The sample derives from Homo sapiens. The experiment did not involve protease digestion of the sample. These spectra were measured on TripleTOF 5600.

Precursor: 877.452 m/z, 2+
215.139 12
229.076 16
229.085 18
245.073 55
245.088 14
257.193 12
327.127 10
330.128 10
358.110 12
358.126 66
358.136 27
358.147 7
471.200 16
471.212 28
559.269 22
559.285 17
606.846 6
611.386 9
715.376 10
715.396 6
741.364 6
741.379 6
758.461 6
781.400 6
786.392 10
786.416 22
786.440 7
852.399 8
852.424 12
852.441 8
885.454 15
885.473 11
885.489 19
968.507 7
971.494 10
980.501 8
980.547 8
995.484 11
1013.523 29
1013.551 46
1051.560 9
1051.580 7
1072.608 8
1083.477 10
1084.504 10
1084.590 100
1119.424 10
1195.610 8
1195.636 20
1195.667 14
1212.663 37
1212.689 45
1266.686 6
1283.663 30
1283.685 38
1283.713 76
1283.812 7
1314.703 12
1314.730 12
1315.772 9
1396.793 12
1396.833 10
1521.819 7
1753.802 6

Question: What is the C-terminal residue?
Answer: L/I (leucine or isoleucine).

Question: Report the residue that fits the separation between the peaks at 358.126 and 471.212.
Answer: Observed difference: 113.086. Matching residue: leucine or isoleucine (L/I). Residue mass: 113.084.

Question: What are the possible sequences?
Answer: (ac)-ADEIAKAQVARPGGDTI
Reliability: 90%

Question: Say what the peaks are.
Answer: 1084.590 y11, 1283.713 y13, 358.126 b3, 1013.551 y10, 1212.663 y12, 471.212 b4, 559.269 y6, 786.416 y8, 1195.636 b11, 229.085 b2, 1396.793 y14, 215.139 y2-H2O, 885.473 y9, 715.376 y7, 330.128 a3, 852.399 b8-NH3, 968.507 b9, 606.846 y12++, 741.379 b7, 1266.686 y13-NH3

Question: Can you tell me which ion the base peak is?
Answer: For m/z 1084.590, the assignment is y11: the last 11 residues (AQVARPGGDTI), charge 1+.